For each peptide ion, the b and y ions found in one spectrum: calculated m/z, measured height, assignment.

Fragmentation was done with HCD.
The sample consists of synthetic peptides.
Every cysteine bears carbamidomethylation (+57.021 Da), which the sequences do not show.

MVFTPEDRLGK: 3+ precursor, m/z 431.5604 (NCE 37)
147.113 ... 56 "y1"
231.116 ... 165 "b2"
294.677 ... 18 "y5++"
317.218 ... 37 "y3"
359.198 ... 19 "y6++"
378.185 ... 10 "b3"
407.725 ... 713 "y7++"
458.248 ... 48 "y8++"
473.319 ... 209 "y4"
588.346 ... 450 "y5"
717.389 ... 553 "y6"
814.442 ... 999 "y7"
915.489 ... 105 "y8"
1062.558 ... 19 "y9"

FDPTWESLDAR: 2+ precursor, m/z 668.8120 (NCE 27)
175.119 ... 11 "y1"
246.156 ... 183 "y2"
263.103 ... 84 "b2"
360.155 ... 7 "b3"
361.183 ... 23 "y3"
438.714 ... 17 "y7++"
461.203 ... 21 "b4"
474.267 ... 24 "y4"
489.238 ... 12 "y8++"
537.764 ... 999 "y9++"
561.299 ... 136 "y5"
595.278 ... 33 "y10++"
647.282 ... 19 "b5"
690.342 ... 195 "y6"
776.325 ... 14 "b6"
863.357 ... 2 "b7"
876.421 ... 253 "y7"
976.441 ... 2 "b8"
977.469 ... 104 "y8"
1074.521 ... 153 "y9"
1091.468 ... 2 "b9"
1189.548 ... 14 "y10"

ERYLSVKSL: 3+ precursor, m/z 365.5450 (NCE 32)
132.102 ... 329 "y1"
219.134 ... 54 "y2"
286.151 ... 999 "b2"
347.229 ... 589 "y3"
446.297 ... 98 "y4"
449.214 ... 690 "b3"
482.267 ... 74 "b8++"
533.329 ... 156 "y5"
562.298 ... 126 "b4"
649.330 ... 63 "b5"
748.399 ... 48 "b6"

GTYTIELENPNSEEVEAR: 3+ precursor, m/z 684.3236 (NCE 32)
175.119 ... 347 "y1"
246.156 ... 382 "y2"
322.140 ... 109 "b3"
375.199 ... 322 "y3"
474.267 ... 381 "y4"
515.744 ... 614 "y9++"
603.310 ... 719 "y5"
732.352 ... 455 "y6"
819.384 ... 999 "y7"
933.427 ... 342 "y8"
1030.480 ... 348 "y9"
1118.536 ... 105 "b10"

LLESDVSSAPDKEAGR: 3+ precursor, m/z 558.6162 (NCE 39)
175.119 ... 322 "y1"
227.175 ... 405 "b2"
232.140 ... 91 "y2"
303.178 ... 303 "y3"
338.175 ... 36 "y6++"
386.701 ... 383 "y7++"
422.220 ... 140 "y8++"
432.220 ... 153 "y4"
465.736 ... 75 "y9++"
509.252 ... 294 "y10++"
558.786 ... 175 "y11++"
560.315 ... 648 "y5"
616.299 ... 96 "y12++"
659.815 ... 112 "y13++"
675.342 ... 128 "y6"
724.337 ... 64 "y14++"
772.395 ... 999 "y7"
843.432 ... 277 "y8"
930.464 ... 381 "y9"
1017.496 ... 642 "y10"
1116.564 ... 77 "y11"
1231.591 ... 36 "y12"

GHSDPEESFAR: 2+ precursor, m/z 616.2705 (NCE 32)
175.119 ... 237 "y1"
195.088 ... 717 "b2"
282.120 ... 145 "b3"
397.147 ... 165 "b4"
480.257 ... 99 "y4"
587.760 ... 92 "y10++"
835.394 ... 999 "y7"
950.421 ... 121 "y8"
1037.453 ... 462 "y9"

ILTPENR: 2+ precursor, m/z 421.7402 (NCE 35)
175.119 ... 172 "y1"
227.175 ... 476 "b2"
258.132 ... 436 "y4++"
289.162 ... 439 "y2"
308.656 ... 48 "y5++"
328.223 ... 44 "b3"
418.204 ... 172 "y3"
515.257 ... 999 "y4"
616.305 ... 862 "y5"
729.389 ... 268 "y6"

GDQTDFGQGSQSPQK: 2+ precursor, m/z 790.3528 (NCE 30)
147.113 ... 86 "y1"
173.056 ... 131 "b2"
275.171 ... 47 "y2"
301.114 ... 209 "b3"
372.224 ... 769 "y3"
402.162 ... 159 "b4"
459.256 ... 391 "y4"
517.189 ... 145 "b5"
587.315 ... 91 "y5"
664.257 ... 118 "b6"
674.347 ... 96 "y6"
721.279 ... 33 "b7"
731.368 ... 681 "y7"
859.427 ... 173 "y8"
916.448 ... 999 "y9"
1063.517 ... 633 "y10"
1178.544 ... 447 "y11"
1279.591 ... 298 "y12"